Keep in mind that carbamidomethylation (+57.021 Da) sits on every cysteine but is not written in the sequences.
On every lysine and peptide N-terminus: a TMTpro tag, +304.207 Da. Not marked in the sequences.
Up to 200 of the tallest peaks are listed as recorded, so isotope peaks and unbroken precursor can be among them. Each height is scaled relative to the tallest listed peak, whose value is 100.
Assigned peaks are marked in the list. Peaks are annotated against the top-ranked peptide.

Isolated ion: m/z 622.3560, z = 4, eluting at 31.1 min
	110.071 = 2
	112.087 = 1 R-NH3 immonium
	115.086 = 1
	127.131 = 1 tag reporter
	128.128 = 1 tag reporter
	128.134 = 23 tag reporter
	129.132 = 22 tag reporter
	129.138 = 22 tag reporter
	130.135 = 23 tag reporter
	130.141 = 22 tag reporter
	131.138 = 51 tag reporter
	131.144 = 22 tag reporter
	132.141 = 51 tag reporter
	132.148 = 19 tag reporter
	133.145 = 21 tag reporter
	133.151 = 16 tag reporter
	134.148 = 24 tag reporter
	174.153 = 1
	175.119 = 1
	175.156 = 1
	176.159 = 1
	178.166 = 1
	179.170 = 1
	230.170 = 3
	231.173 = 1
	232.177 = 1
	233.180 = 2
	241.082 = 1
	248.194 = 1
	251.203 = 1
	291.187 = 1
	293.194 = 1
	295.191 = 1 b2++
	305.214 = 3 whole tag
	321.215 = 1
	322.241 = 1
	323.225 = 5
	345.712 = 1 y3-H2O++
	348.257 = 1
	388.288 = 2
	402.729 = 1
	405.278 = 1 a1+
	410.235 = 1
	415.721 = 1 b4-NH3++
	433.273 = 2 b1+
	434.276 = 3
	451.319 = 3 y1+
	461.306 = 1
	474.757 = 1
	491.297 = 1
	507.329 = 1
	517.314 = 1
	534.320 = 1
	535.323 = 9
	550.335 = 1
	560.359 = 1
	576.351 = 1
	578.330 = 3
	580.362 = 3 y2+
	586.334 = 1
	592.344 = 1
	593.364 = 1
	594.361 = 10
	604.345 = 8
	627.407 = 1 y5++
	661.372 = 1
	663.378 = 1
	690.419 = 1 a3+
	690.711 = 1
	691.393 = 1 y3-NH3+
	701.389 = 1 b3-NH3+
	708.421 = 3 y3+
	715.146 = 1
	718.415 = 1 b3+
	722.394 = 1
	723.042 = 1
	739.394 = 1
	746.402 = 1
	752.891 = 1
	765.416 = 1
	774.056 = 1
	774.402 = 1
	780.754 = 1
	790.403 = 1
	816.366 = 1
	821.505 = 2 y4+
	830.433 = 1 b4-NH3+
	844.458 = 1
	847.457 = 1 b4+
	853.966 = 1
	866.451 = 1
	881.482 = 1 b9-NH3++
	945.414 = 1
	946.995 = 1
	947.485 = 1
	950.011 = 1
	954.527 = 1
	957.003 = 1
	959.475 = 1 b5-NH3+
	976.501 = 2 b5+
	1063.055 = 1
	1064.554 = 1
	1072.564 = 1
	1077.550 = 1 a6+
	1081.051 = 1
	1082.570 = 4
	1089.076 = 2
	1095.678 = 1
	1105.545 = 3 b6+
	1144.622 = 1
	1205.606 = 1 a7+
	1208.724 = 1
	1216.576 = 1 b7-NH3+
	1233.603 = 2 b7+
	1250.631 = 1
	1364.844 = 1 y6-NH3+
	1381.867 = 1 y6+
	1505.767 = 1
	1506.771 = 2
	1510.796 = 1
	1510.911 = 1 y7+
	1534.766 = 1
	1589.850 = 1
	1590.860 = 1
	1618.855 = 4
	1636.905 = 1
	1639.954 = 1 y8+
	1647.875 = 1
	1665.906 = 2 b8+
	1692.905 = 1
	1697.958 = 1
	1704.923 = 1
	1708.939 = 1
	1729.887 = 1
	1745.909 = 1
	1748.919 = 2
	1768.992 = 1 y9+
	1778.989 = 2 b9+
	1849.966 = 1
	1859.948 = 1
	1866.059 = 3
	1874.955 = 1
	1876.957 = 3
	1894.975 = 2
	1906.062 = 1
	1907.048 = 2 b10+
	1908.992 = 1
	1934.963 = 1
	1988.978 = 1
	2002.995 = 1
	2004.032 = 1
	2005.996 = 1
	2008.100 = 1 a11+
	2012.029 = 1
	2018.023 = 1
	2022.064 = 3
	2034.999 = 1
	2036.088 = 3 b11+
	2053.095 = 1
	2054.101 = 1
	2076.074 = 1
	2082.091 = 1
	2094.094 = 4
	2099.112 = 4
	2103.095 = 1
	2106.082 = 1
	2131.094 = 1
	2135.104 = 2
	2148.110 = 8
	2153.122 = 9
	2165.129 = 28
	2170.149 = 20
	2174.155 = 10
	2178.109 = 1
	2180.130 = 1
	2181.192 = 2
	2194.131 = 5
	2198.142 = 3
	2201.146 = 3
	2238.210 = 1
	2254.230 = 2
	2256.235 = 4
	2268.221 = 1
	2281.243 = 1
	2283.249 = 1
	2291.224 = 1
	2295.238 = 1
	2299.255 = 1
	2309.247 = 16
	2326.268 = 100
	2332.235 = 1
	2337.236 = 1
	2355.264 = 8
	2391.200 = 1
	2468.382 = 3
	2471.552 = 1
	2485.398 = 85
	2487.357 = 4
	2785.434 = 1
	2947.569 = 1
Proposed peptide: QREEEEQKLQEK
Reliability: 90%
Theoretical neutral mass: 2485.3958 Da; Precursor mass error: -0.4 ppm; Intensity explained: 44%; Backbone bonds with an ion: 11 of 11; From protein: Zinc finger (CCCH type), RNA binding motif and serine/arginine rich 1 (Zrsr2-ps1, Q5RK33); Location: 115-126; Taxon: Rattus norvegicus; Observed mass: 2485.395 Da; Order not shown by the fragments: none

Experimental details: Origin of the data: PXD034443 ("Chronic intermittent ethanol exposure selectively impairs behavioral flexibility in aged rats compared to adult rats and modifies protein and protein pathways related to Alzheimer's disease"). Organism(s): Rattus norvegicus. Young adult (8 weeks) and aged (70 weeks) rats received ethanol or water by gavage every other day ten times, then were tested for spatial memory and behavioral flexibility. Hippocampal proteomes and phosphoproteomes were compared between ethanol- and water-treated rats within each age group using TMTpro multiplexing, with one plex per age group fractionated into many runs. The sample: material: hippocampus; time: aged (70 weeks old at start); tmt mix: ethanol gavage and water gavage rats; fraction: 18. Proteins were proteolysed with trypsin. Instrument used: Q Exactive HF.